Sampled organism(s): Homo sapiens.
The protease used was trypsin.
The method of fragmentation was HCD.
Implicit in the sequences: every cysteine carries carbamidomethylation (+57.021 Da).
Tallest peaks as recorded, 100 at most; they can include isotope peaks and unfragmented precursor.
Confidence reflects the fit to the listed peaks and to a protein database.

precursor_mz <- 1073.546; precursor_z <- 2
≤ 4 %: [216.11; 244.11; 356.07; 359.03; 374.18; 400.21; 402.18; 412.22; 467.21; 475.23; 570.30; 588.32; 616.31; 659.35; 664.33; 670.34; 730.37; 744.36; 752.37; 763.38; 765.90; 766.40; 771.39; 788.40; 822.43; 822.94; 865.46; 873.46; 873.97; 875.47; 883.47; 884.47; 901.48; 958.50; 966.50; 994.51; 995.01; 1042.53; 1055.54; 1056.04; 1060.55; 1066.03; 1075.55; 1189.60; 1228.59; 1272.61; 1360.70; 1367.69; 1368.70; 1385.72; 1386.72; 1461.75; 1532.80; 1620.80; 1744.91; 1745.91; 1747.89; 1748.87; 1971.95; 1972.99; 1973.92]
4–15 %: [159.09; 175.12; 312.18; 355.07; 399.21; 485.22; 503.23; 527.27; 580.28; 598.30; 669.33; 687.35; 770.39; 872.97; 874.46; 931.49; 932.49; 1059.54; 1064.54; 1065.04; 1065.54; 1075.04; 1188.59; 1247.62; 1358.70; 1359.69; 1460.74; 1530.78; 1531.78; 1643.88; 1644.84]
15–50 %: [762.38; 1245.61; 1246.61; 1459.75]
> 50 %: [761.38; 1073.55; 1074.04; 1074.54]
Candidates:
  SAGWTLATLGEQGLPHQSHR 0.99
PTMs: none
Intensity explained: 94%
Bonds covered: 17 of 19
Species: Homo sapiens
Measured neutral mass: 2145.077 Da
What each peak is:
ion	m/z
y1	175.12
y2	312.18
y3	399.21
y4	527.27
y5	664.33
y6	761.38
y7	874.46
y8	931.49
y9	1059.54
y10	1188.59
y11	1245.61
y12	1358.70
y13	1459.75
y13^2+	730.37
y14	1530.78
y14^2+	765.90
y15	1643.88
y15^2+	822.43
y16	1744.91
y16^2+	872.97
y18^2+	994.51
b4	402.18
b5	503.23
b6	616.31
b7	687.35
b8	788.40
b9	901.48
b10	958.50
b13	1272.61
b14	1385.72
b17	1747.89
b19	1971.95
y6-17	744.36
y9-17	1042.53
y11-17	1228.59
b5-18	485.22
b6-18	598.30
b7-18	669.33
b8-18	770.39
b9-18	883.47
b14-18	1367.69
b14-17	1368.70
a4	374.18
a5	475.23
a6	588.32
a7	659.35
precursor-18^2+	1064.54
precursor-17^2+	1065.04
precursor^2+	1073.55
internal-GW-28	216.11
internal-GW	244.11
imm. W	159.09
y3 isotope	400.21
b7-18 isotope	670.34
y6 isotope	762.38
y6 2nd isotope	763.38
y14^2+ isotope	766.40
b8-18 isotope	771.39
y16^2+ isotope	873.46
y16^2+ 2nd isotope	873.97
y7 isotope	875.47
b9-18 isotope	884.47
y8 isotope	932.49
y18^2+ isotope	995.01
y9 isotope	1060.55
precursor-17^2+ isotope	1065.54
precursor-17^2+ 2nd isotope	1066.03
precursor^2+ isotope	1074.04
precursor^2+ 2nd isotope	1074.54
precursor^2+ 3rd isotope	1075.04
y10 isotope	1189.60
y11 isotope	1246.61
y11 2nd isotope	1247.62
y12 isotope	1359.69
y12 2nd isotope	1360.70
b14 isotope	1386.72
y13 isotope	1460.74
y13 2nd isotope	1461.75
y14 isotope	1531.78
y14 2nd isotope	1532.80
y16 isotope	1745.91